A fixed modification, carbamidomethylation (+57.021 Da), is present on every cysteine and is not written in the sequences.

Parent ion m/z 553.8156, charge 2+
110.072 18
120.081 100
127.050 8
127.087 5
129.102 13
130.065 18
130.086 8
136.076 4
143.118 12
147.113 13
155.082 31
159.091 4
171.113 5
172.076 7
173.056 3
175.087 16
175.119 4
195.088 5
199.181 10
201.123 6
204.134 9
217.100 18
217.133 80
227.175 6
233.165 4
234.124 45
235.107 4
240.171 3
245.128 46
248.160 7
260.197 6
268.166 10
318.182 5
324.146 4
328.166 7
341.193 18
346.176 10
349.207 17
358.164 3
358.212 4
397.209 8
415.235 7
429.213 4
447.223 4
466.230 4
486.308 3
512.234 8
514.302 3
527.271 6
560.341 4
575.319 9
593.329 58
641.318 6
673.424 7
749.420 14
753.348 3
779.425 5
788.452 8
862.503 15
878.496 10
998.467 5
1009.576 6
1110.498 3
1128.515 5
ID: PFLGVPFTTK
Confidence: 0.99
PTMs: none; Monoisotopic mass: 1105.6172 Da; Share of listed intensity explained: 56%; Measured neutral mass: 1105.617 Da; Order not shown by the fragments: P6-F7
Assignments:
ion	m/z
F immonium	120.081
y1-H2O	129.102
y1-NH3	130.086
internal LG-CO	143.118
y1	147.113
internal LG	171.113
a2	217.133
b2	245.128
y2	248.160
internal FLG	318.182
internal PFT-H2O	328.166
internal PFT	346.176
y3	349.207
b3	358.212
b4	415.235
internal PFTT	447.223
a5	486.308
b5	514.302
y5-H2O	575.319
y5	593.329
y7	749.420
y8	862.503
y9	1009.576

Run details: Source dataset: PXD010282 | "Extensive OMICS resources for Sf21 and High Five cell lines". The study covers Spodoptera frugiperda and Trichoplusia ni. Digestion of the proteins employed trypsin. Note that fragments of known charge are reported as if singly charged.